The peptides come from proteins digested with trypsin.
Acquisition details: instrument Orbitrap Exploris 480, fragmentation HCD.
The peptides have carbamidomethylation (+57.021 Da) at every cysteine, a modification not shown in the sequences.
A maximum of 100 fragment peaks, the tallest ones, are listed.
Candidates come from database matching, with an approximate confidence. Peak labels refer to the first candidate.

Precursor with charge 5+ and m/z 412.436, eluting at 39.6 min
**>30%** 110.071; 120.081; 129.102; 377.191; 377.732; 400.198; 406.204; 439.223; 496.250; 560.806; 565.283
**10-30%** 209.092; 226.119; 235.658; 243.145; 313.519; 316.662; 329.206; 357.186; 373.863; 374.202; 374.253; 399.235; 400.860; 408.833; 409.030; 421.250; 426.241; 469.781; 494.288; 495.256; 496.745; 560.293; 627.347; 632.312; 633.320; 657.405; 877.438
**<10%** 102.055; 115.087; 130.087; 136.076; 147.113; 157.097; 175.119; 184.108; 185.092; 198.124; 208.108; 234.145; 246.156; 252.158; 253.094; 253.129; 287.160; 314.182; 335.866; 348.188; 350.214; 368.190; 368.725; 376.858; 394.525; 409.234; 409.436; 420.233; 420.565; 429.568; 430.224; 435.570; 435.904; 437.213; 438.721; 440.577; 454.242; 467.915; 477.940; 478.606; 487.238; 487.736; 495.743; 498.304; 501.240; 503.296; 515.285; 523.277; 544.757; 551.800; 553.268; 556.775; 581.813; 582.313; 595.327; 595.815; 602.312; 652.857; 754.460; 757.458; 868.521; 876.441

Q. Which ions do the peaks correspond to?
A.
ion	m/z
y7(2+)	377.732
b9(2+)	560.806
imm(H)	110.071
y6(2+)	329.206
y6	657.405
y9(3+)	313.519
b8-18(2+)	494.288
parent-18(5+)	408.833
b5	627.347
parent-17(5+)	409.030
y8(2+)	421.250
y9(2+)	469.781
b3	399.235
y3	374.253
parent-17(5+) M+1	409.234
imm(E)	102.055
b8(2+)	503.296
b11(3+) M+1	435.904
b4	498.304
y13(3+)	477.940
b11(3+)	435.570
y2	246.156
b7	868.521
b9-18(2+)	551.800
parent-17(5+) M+2	409.436
y7	754.460
b8(3+)	335.866
y7(3+)	252.158
y1	175.119
b11(2+)	652.857
b12(3+)	467.915
y11(2+)	595.815
y7-18(2+)	368.725

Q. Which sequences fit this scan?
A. LREVELKHDPSPPSVKAR
Estimated probability: 99%
Likely interfering peptide: NKNPFHFNSK, charge 3, m/z 411.54; its peaks: y1 147.113, y2 234.145, b2 243.145, y3 348.188, b3 357.186, b4 454.242, y4 495.256, y5 632.312, y7 876.441